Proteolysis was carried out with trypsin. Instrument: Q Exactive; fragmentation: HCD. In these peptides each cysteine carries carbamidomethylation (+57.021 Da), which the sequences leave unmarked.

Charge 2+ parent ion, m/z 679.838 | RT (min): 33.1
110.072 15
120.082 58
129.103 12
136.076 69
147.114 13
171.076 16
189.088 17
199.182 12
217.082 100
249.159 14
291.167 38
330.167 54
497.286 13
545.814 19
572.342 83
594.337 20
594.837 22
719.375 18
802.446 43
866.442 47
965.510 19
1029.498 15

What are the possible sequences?
TDLYFM[+15.9949]PLAGSK
Match probability: 99%
Alternatives: none close

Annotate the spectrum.
147.114 is y1, 291.167 is y3, 572.342 is y6, 719.375 is y7, 866.442 is y8, 1029.498 is y9, 217.082 is b2, 330.167 is b3, 129.103 is y1-H2O, 802.446 is y8-CH4SO, 965.510 is y9-CH4SO, 189.088 is a2, 120.082 is immonium F, 136.076 is immonium Y

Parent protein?
Arginine-glutamic acid dipeptide repeats protein (RERE, Q9P2R6), residues 1147 to 1158.

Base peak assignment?
Peak at m/z 217.082, assigned b2: the first 2 residues (TD), charge 1+.

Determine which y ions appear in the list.
y1, y3, y6, y7, y8 and y9.

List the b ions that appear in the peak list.
b2 and b3.